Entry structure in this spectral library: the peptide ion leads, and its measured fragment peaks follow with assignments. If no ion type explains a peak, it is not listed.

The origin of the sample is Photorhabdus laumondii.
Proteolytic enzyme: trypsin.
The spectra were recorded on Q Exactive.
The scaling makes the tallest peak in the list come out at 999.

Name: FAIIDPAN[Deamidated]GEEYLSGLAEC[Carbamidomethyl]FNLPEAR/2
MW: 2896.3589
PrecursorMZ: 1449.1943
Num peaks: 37
219.1130 454 b2
246.1562 212 y2
284.1243 93 int DPA
332.1972 555 b3
341.1454 49 int PAN[Deamidated]G
342.2032 166 int IID
413.2418 45 int AIID
417.2865 88 a4
445.2819 68 b4
470.1883 107 int PAN[Deamidated]GE
472.2518 999 y4
560.3101 154 b5
585.3353 216 y5
599.2317 117 int PAN[Deamidated]GEE
699.3788 197 y6
728.4000 101 b7
846.4490 175 y7
1006.4784 285 y8
1029.4930 44 b10
1135.5216 263 y9
1158.5312 47 b11
1160.5299 83 y21-H2O²⁺
1169.5386 529 y21²⁺
1206.5592 461 y10
1319.6434 118 y11
1376.6653 367 y12
1434.6848 48 b13
1463.6970 636 y13
1576.7822 316 y14
1739.8450 213 y15
1868.8812 164 y16
2054.9634 314 y18
2169.9780 382 y19
2241.0239 97 y20
2338.0720 487 y21
2436.0852 47 y22-NH3
2453.1011 205 y22
How sure: 98%

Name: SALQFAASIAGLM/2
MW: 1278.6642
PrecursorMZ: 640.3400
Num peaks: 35
101.0716 75 imm Q
104.0535 201 imm M
120.0813 122 imm F
129.0659 49 int AG
131.0818 78 a2
143.1182 418 int GL-CO
150.0587 999 y1
159.0767 165 b2
171.1131 254 int GL
185.1292 56 int AL
201.1240 64 int SI
242.1503 439 int LQ
254.1498 94 b3-H2O
263.1428 245 y2
272.1609 167 b3
313.1879 59 int ALQ
320.1644 64 y3
329.1833 89 int SIAG
382.2092 64 b4-H2O
391.1981 62 y4
400.2201 147 b4
418.2090 49 int QFAA
529.2781 79 b5-H2O
547.2876 82 b5
590.3288 48 a6
600.3153 130 b6-H2O
618.3258 156 b6
671.3507 84 b7-H2O
672.3444 67 b7-H2O+i
689.3621 130 b7
758.3835 173 b8-H2O
776.3942 164 b8
871.4667 136 b9-H2O
999.5223 70 b11-H2O
1017.5335 60 b11
How sure: 99%

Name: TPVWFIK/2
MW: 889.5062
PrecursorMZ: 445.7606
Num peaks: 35
70.0660 955 imm P
72.0816 247 imm V
74.0608 531 a1
84.0815 143 imm K-NH3
86.0971 440 imm L/I
120.0813 78 imm F
129.1024 245 y1-H2O
130.0865 208 y1-NH3
147.1129 402 y1
159.0917 45 imm W
169.1337 360 int PV-CO
171.1130 361 a2
181.0975 26 b2-H2O
197.1287 199 int PV
199.1079 204 b2
242.1861 26 y2-H2O
260.1971 186 y2
280.1652 32 b3-H2O
286.1554 127 int VW
298.1760 60 b3
306.1600 42 int WF-CO
334.1551 155 int WF
383.2077 99 int PVW
395.2368 999 y6²⁺
407.2653 159 y3
433.2240 128 int VWF
436.7569 43 precursor-H2O²⁺
484.2571 31 b4
530.2767 151 int PVWF
593.3449 501 y4
613.3142 25 b5-H2O
631.3196 29 b5
643.3611 43 int PVWFI
692.4128 353 y5
789.4664 160 y6
How sure: 99%